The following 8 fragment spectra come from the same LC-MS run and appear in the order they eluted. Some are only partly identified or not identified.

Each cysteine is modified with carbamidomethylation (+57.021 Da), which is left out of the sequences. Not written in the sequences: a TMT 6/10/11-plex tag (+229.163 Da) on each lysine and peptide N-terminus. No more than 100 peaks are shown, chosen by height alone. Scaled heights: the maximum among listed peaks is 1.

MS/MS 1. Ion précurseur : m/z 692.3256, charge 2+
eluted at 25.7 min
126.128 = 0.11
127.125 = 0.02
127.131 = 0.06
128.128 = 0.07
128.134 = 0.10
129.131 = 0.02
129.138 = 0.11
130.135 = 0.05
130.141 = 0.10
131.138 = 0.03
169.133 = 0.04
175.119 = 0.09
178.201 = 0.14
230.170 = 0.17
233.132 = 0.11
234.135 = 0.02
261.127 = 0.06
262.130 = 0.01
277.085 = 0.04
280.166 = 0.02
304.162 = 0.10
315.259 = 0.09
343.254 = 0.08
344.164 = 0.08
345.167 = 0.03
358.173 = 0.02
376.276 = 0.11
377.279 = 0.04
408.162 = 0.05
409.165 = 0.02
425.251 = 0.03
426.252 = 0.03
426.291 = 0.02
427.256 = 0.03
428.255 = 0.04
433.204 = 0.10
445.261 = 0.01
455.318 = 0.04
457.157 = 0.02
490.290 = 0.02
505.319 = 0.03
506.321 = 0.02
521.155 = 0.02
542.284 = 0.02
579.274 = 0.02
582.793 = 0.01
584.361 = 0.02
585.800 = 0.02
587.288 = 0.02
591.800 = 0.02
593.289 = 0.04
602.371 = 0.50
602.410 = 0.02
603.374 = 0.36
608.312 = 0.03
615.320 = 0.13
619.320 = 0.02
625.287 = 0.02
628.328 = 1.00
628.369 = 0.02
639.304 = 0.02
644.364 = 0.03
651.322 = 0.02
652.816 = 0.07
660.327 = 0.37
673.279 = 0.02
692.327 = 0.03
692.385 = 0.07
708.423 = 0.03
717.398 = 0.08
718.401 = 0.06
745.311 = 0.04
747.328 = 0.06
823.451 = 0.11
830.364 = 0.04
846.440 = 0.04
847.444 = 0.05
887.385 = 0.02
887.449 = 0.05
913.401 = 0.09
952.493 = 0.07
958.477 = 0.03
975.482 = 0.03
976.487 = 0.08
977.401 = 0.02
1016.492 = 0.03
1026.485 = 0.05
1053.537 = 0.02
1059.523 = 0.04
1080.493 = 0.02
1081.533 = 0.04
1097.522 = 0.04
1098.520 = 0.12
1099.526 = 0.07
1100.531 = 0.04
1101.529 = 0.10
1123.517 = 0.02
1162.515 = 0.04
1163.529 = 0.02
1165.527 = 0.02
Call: LM(+15.99)M(+15.99)AQDEER
How sure: more likely than not
Identified fragments: 126.128 is reporter ion, 127.125 is reporter ion, 127.131 is reporter ion, 128.128 is reporter ion, 128.134 is reporter ion, 129.131 is reporter ion, 129.138 is reporter ion, 130.135 is reporter ion, 130.141 is reporter ion, 131.138 is reporter ion, 175.119 is y1, 230.170 is tag ion, 304.162 is y2, 315.259 is a1, 343.254 is b1, 426.291 is b2-CH4SO, 433.204 is y3, 490.290 is b2, 619.320 is b3-H2O, 644.364 is b4-CH4SO, 660.327 is parent-CH4SO²⁺, 692.327 is parent²⁺, 747.328 is y6, 830.364 is y7-CH4SO, 887.449 is b6-CH4SO, 977.401 is y8-CH4SO, 1016.492 is b7-CH4SO, 1080.493 is b7

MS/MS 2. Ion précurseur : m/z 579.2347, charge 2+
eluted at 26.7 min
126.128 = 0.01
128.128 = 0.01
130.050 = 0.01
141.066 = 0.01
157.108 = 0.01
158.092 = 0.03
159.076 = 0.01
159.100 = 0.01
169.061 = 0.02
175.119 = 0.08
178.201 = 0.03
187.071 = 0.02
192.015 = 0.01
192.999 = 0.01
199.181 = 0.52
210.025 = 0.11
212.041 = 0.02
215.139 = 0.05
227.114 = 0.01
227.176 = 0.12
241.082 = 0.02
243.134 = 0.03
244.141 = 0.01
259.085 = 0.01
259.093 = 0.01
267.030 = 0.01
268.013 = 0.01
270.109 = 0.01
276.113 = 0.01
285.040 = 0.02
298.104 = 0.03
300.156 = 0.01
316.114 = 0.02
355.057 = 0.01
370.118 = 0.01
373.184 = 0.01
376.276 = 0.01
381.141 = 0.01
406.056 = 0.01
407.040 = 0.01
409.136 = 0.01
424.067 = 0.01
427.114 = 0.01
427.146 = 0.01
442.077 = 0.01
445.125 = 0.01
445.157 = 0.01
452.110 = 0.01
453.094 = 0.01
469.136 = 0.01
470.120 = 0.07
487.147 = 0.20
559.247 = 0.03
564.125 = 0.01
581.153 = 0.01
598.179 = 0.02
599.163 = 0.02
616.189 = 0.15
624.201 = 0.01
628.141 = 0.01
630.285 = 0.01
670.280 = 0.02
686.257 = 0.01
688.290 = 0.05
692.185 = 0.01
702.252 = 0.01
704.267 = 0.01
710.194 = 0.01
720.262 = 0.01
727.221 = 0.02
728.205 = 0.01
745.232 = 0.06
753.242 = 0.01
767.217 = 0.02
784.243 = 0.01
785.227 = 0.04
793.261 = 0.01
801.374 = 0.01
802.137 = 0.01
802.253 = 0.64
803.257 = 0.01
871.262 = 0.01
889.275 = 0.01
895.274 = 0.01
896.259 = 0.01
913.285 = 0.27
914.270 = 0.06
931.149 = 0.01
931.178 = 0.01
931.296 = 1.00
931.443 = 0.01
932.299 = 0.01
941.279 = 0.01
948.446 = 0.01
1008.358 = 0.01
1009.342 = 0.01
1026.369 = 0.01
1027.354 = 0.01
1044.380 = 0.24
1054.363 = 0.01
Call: not identified

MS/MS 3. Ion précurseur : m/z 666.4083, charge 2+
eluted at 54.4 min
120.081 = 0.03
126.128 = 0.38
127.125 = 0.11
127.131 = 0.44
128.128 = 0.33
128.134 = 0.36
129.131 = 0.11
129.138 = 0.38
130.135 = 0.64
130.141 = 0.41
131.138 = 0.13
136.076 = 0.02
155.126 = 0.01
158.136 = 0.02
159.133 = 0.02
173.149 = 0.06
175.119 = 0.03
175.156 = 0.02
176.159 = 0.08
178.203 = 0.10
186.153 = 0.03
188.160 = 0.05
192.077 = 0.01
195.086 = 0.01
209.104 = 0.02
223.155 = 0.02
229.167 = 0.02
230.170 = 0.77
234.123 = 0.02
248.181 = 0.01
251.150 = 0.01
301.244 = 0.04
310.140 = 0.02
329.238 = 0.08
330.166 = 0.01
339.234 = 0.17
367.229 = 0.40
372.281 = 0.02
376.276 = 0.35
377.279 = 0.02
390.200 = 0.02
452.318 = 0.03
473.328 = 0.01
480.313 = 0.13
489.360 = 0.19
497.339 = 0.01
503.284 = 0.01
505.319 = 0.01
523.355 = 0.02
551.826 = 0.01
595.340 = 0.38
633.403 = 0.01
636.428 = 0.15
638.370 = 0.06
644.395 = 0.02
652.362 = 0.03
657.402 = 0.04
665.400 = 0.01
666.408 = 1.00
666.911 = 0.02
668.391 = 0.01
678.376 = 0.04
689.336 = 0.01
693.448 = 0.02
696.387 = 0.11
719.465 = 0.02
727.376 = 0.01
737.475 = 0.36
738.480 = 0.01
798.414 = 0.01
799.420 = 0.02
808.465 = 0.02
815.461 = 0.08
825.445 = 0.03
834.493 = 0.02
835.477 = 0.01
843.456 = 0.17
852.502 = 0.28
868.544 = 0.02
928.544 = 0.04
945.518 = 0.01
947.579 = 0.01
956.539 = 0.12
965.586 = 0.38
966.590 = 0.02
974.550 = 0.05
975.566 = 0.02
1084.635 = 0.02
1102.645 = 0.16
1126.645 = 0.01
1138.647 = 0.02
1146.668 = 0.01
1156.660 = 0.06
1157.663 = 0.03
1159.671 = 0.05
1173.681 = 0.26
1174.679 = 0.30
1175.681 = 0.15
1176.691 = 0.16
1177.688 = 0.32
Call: HLDTFLK
How sure: almost certain
Mass error: +0.4 ppm | Intensity explained: 76% | Bond coverage: 6 of 6 | Protein's organism: Mus musculus
Identified fragments: 120.081 is Imm-F, 126.128 is reporter ion, 127.125 is reporter ion, 127.131 is reporter ion, 128.128 is reporter ion, 128.134 is reporter ion, 129.131 is reporter ion, 129.138 is reporter ion, 130.135 is reporter ion, 130.141 is reporter ion, 131.138 is reporter ion, 230.170 is tag ion, 330.166 is internal LDT, 339.234 is a1, 367.229 is b1, 376.276 is y1, 377.279 is y1+i, 452.318 is a2, 480.313 is b2, 489.360 is y2, 595.340 is b3, 636.428 is y3, 657.402 is parent-H2O²⁺, 666.408 is parent²⁺, 666.911 is parent²⁺+i, 668.391 is a4, 678.376 is b4-H2O, 696.387 is b4, 719.465 is y4-H2O, 737.475 is y4, 738.480 is y4+i, 815.461 is a5, 825.445 is b5-H2O, 834.493 is y5-H2O, 835.477 is y5-NH3, 843.456 is b5, 852.502 is y5, 928.544 is a6, 947.579 is y6-H2O, 956.539 is b6, 965.586 is y6, 966.590 is y6+i

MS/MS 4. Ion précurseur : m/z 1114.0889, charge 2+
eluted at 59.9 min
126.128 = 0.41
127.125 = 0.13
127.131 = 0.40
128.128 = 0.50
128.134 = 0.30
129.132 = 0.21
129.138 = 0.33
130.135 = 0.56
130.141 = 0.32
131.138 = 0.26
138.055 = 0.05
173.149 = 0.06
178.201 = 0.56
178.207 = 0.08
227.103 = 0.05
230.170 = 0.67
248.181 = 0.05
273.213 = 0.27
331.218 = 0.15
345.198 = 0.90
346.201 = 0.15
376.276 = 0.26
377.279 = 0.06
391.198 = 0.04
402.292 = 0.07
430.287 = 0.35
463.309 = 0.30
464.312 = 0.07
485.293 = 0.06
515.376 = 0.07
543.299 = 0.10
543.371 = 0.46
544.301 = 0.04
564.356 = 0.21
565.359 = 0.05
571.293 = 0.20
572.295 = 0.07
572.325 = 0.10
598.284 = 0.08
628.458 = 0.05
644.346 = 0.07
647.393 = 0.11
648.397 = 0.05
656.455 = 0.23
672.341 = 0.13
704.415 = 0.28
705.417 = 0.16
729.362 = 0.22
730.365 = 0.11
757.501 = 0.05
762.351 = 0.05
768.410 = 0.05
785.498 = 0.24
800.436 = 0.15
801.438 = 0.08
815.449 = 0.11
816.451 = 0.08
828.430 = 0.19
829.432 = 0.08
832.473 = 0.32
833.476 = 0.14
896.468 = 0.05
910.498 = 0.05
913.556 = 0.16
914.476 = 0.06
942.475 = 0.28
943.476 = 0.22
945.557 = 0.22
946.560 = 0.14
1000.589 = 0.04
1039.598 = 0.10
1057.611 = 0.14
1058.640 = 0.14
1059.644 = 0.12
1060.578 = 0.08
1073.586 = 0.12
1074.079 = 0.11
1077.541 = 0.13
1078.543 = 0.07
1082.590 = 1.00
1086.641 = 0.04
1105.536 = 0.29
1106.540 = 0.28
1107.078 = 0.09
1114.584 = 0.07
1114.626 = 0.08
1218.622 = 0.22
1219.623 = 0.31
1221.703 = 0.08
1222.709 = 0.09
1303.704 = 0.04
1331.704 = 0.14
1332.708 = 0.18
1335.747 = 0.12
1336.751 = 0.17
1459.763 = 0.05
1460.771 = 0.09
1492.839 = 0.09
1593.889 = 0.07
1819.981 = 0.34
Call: DPETGVNYLIQGM(+15.99)TSK
How sure: almost certain
Mass error: +1.1 ppm | Intensity explained: 68% | Bond coverage: 13 of 15 | Protein's organism: Mus musculus
Identified fragments: 126.128 is reporter ion, 127.125 is reporter ion, 127.131 is reporter ion, 128.128 is reporter ion, 128.134 is reporter ion, 129.132 is reporter ion, 129.138 is reporter ion, 130.135 is reporter ion, 130.141 is reporter ion, 131.138 is reporter ion, 230.170 is tag ion, 345.198 is b1, 346.201 is b1+i, 376.276 is y1, 377.279 is y1+i, 391.198 is internal NYL, 463.309 is y2, 464.312 is y2+i, 543.299 is a3, 544.301 is a3+i, 564.356 is y3, 565.359 is y3+i, 571.293 is b3, 572.295 is b3+i, 598.284 is internal PETGVN, 644.346 is a4, 647.393 is y4-CH4SO, 648.397 is y4-CH4SO+i, 672.341 is b4, 704.415 is y5-CH4SO, 705.417 is y5-CH4SO+i, 729.362 is b5, 730.365 is b5+i, 768.410 is y5, 800.436 is a6, 801.438 is a6+i, 828.430 is b6, 829.432 is b6+i, 832.473 is y6-CH4SO, 833.476 is y6-CH4SO+i, 896.468 is y6, 914.476 is a7, 942.475 is b7, 943.476 is b7+i, 945.557 is y7-CH4SO, 946.560 is y7-CH4SO+i, 1058.640 is y8-CH4SO, 1059.644 is y8-CH4SO+i, 1077.541 is a8, 1078.543 is a8+i, 1105.536 is b8, 1106.540 is b8+i, 1218.622 is b9, 1219.623 is b9+i, 1221.703 is y9-CH4SO, 1222.709 is y9-CH4SO+i, 1303.704 is a10, 1331.704 is b10, 1332.708 is b10+i, 1335.747 is y10-CH4SO, 1336.751 is y10-CH4SO+i, 1459.763 is b11

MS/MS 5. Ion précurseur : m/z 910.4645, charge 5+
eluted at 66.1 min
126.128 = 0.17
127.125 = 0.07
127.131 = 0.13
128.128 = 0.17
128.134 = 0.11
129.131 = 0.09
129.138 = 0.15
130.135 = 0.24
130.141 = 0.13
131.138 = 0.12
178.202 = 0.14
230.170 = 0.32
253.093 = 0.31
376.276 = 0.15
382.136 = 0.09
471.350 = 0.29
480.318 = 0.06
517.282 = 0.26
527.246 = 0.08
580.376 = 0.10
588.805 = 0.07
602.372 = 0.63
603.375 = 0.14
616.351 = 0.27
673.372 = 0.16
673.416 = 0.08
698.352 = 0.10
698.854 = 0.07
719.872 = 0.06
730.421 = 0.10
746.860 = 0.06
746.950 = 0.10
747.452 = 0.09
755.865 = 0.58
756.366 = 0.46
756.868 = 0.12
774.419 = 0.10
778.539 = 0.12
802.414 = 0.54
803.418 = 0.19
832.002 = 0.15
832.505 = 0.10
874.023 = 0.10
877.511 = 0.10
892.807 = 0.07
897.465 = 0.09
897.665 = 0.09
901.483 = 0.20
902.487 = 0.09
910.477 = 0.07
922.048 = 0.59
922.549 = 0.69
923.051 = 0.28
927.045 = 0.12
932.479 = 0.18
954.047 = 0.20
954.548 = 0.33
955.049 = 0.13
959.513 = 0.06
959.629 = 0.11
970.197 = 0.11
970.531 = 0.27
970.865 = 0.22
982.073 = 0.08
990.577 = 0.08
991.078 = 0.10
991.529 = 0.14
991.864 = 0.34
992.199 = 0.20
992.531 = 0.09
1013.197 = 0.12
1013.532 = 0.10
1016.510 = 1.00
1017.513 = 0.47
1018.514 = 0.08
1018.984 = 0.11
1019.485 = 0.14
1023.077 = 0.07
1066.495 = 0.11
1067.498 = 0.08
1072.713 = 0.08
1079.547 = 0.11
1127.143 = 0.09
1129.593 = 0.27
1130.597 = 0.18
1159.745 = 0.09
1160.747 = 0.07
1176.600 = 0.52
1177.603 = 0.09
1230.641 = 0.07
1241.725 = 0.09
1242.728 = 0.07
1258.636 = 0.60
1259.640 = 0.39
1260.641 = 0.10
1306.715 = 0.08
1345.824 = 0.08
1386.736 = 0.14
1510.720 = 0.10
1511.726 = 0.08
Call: no peptide assigned

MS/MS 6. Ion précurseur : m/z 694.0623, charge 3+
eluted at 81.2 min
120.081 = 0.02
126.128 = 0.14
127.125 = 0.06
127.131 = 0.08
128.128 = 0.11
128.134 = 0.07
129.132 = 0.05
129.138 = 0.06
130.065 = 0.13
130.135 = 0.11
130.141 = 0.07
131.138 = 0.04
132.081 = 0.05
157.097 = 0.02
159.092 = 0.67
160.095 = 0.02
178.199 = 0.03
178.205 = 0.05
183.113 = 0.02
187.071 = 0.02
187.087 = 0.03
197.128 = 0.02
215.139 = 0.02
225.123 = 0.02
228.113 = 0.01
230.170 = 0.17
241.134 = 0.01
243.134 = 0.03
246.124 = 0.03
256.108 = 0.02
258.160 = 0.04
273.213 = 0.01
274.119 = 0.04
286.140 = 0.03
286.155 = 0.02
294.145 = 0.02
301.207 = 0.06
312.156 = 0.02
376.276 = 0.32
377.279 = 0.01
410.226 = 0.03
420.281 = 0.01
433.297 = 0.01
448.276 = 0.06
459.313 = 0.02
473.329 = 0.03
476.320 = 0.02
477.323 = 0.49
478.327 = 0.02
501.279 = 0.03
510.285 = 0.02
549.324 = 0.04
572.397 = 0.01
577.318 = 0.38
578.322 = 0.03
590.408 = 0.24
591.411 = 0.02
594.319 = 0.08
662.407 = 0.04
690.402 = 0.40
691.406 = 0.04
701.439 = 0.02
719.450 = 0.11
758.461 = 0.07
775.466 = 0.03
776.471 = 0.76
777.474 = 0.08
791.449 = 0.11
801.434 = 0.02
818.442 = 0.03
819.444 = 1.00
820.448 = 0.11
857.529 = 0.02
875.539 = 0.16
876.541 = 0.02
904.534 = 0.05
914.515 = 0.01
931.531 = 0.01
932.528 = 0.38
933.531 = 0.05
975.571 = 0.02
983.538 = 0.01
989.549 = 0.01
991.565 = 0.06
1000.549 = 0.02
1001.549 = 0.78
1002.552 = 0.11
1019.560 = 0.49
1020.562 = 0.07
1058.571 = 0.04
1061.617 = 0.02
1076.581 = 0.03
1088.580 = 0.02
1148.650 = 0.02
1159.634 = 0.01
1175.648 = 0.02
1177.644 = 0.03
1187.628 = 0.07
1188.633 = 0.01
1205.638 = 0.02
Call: AFELELSWVGELTK
How sure: almost certain
Mass error: -0.3 ppm | Intensity explained: 91% | Bond coverage: 13 of 13 | Protein's organism: Mus musculus
Identified fragments: 120.081 is Imm-F, 126.128 is reporter ion, 127.125 is reporter ion, 127.131 is reporter ion, 128.128 is reporter ion, 128.134 is reporter ion, 129.132 is reporter ion, 129.138 is reporter ion, 130.135 is reporter ion, 130.141 is reporter ion, 131.138 is reporter ion, 157.097 is internal VG, 159.092 is Imm-W, 160.095 is Imm-W+i, 187.071 is internal GE, 197.128 is internal LT-H2O, 215.139 is internal LT, 225.123 is internal EL-H2O, 230.170 is tag ion, 243.134 is internal EL, 246.124 is internal SW-CO, 256.108 is internal SW-H2O, 258.160 is internal WV-CO, 273.213 is a1, 274.119 is internal SW, 286.140 is internal VGE, 286.155 is internal WV, 301.207 is b1, 376.276 is y1, 377.279 is y1+i, 420.281 is a2, 448.276 is b2, 459.313 is y2-H2O, 477.323 is y2, 478.327 is y2+i, 549.324 is a3, 572.397 is y3-H2O, 577.318 is b3, 578.322 is b3+i, 590.408 is y3, 591.411 is y3+i, 662.407 is a4, 690.402 is b4, 691.406 is b4+i, 701.439 is y4-H2O, 719.450 is y4, 758.461 is y5-H2O, 776.471 is y5, 777.474 is y5+i, 791.449 is a5, 801.434 is b5-H2O, 819.444 is b5, 820.448 is b5+i, 857.529 is y6-H2O, 875.539 is y6, 876.541 is y6+i, 904.534 is a6, 914.515 is b6-H2O, 932.528 is b6, 933.531 is b6+i, 991.565 is a7, 1001.549 is b7-H2O, 1002.552 is b7-H2O+i, 1019.560 is b7, 1020.562 is b7+i, 1061.617 is y7, 1148.650 is y8, 1177.644 is a8, 1187.628 is b8-H2O, 1188.633 is b8-H2O+i, 1205.638 is b8

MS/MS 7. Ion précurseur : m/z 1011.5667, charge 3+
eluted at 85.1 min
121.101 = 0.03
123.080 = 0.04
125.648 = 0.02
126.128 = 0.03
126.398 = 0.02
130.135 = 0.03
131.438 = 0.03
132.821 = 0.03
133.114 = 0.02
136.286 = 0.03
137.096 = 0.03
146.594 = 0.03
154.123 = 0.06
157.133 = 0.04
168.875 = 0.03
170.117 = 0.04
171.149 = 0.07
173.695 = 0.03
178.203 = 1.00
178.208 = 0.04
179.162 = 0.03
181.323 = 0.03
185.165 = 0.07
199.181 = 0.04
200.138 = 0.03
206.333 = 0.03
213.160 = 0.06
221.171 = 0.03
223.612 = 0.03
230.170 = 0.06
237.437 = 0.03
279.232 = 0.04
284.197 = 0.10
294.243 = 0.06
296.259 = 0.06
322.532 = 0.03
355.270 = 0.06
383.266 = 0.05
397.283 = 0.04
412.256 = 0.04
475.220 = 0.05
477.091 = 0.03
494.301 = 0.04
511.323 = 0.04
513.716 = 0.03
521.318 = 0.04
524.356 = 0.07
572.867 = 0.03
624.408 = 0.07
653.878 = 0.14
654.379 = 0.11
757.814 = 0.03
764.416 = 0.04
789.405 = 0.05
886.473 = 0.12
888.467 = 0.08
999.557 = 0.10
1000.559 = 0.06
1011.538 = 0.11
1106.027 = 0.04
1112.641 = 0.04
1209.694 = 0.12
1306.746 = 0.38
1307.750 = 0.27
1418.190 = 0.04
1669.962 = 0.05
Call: not identified

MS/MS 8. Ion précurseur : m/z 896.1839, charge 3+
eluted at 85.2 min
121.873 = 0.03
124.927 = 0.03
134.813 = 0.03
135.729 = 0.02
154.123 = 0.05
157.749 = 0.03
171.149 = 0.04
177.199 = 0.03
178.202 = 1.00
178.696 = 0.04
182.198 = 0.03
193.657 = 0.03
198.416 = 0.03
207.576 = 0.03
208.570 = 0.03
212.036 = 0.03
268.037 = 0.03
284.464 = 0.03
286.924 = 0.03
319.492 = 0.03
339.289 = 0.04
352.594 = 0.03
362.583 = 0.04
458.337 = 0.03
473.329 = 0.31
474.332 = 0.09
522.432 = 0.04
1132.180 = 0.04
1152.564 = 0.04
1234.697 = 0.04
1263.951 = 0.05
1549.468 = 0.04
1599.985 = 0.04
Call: none found

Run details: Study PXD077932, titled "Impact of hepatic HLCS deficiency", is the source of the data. Origin (species): Mus musculus. Study of how liver-specific loss of the biotin ligase Hlcs, which removes all biotin-dependent carboxylation, changes the liver proteome. Livers of 24 h fasted Hlcs floxed mice injected with eGFP (control) or iCre virus were pooled in one TMT 10-plex set and fractionated into 24 fractions. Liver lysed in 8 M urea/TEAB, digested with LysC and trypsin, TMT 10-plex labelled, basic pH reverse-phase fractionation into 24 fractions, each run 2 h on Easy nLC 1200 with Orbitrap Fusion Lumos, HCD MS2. Experimental condition: run type: fraction series; material: liver; genotype: Hlcs floxed; time: 24 h fasted; tmt mix: eGFP-injected control and iCre-injected Hlcs liver knockout; fraction: 10. Digestion was done with trypsin. Spectra were recorded on Orbitrap Fusion Lumos using HCD fragmentation.